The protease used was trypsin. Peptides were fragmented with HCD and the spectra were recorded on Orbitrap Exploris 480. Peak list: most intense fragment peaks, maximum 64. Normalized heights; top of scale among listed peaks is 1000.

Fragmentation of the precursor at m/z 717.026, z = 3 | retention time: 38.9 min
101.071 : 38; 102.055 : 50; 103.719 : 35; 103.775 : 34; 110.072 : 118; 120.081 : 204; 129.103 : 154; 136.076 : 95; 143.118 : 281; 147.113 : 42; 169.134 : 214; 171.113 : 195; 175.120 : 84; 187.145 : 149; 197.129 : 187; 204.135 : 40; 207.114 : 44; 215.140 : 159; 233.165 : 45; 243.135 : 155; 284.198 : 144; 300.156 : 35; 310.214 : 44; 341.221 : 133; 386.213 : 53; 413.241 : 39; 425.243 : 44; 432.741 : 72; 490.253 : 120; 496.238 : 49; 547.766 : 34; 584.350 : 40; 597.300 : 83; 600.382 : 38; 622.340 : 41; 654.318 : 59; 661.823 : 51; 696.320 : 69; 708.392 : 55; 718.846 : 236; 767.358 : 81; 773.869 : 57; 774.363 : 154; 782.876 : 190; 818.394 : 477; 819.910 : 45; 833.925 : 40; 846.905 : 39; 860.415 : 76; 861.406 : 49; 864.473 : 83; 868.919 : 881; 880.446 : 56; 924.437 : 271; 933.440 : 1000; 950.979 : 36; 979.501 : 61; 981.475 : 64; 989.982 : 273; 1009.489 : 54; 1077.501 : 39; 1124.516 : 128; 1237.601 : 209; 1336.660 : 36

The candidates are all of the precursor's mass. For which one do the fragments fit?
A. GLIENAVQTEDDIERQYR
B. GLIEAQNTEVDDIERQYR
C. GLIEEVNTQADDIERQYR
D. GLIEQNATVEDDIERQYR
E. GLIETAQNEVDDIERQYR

GLIETAQNEVDDIERQYR, option E. Matched b and y ions per candidate: 13 for A, 15 for B, 13 for C, 14 for D and 18 for E.

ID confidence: secure, 99%
What each peak is: [(101.071, "immonium Q"), (102.055, "immonium E"), (136.076, "immonium Y"), (143.118, "a2"), (171.113, "b2"), (175.120, "y1"), (215.140, "IE-CO internal"), (243.135, "IE internal"), (284.198, "b3"), (413.241, "b4"), (432.741, "y6^2"), (490.253, "y7^2"), (547.766, "y8^2"), (597.300, "y9^2"), (622.340, "y4"), (661.823, "y10^2"), (718.846, "y11^2"), (773.869, "y12-H2O^2"), (774.363, "y12-NH3^2"), (782.876, "y12^2"), (818.394, "y13^2"), (864.473, "y6"), (868.919, "y14^2"), (924.437, "y15-H2O^2"), (933.440, "y15^2"), (979.501, "y7"), (981.475, "y16-NH3^2"), (989.982, "y16^2"), (1077.501, "y8-NH3")]